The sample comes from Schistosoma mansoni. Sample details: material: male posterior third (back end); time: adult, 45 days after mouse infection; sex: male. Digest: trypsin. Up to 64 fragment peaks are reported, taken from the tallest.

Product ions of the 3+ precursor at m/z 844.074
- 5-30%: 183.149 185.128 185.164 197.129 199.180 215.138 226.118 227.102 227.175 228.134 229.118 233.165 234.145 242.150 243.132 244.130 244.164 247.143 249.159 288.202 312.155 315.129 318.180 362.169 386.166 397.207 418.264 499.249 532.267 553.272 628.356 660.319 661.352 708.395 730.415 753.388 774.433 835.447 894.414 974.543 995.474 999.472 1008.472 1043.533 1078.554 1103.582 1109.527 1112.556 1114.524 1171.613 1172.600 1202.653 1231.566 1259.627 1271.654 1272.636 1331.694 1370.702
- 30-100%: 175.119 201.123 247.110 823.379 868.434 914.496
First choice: ADQAIGVYIDDFINC[Carbamidomethyl]GSSSVAISK
Certainty: strong
Modified residues: carbamidomethylation on C15
Theoretical neutral mass: 2529.2057 Da
Explained intensity: 16%
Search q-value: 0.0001
Stretches of unproven order: A1-Q3, G6-I13, G16-V20, A21-I22, S23-K24
Interpreted peaks:
y4-NH3^2: 201.12
y2: 234.15
b3: 315.13
b4: 386.17
y4: 418.26
b5: 499.25
y9: 835.45
y10: 995.47
y11: 1109.53